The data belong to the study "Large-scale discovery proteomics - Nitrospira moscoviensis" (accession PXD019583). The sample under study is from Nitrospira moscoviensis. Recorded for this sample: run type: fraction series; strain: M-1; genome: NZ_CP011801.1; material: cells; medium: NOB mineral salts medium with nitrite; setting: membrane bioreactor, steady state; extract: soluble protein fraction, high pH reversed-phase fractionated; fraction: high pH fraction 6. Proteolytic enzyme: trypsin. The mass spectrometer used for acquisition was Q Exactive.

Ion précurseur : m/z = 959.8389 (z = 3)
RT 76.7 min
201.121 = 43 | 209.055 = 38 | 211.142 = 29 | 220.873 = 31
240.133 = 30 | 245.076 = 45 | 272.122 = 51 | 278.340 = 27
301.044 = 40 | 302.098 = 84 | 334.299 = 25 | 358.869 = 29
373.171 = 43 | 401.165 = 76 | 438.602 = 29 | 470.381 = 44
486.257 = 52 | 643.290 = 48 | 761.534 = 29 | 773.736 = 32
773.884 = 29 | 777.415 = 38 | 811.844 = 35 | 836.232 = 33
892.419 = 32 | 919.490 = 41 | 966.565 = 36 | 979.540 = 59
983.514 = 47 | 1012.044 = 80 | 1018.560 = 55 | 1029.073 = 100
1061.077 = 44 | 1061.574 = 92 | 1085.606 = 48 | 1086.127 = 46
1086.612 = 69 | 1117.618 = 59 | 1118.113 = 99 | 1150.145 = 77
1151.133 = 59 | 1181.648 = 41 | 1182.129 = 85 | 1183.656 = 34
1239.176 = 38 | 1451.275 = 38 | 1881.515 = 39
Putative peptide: VGDEIEIVGLRPTQ(+0.98)STVVTGVEM(+15.99)FRK
Match confidence: uncertain
Next best: VGDEIEIVGLRPTQSTVVTGVEM(+15.99)FRK picked at isotope +1 - outside chance
Assigned peaks under the best match: y8 983.514, y18++ 1012.044, y19++ 1061.574, y20++ 1118.113, y22++ 1239.176, b3 272.122, b4 401.165, b6 643.290, b11 1181.648, a4 373.171, int GDE 302.098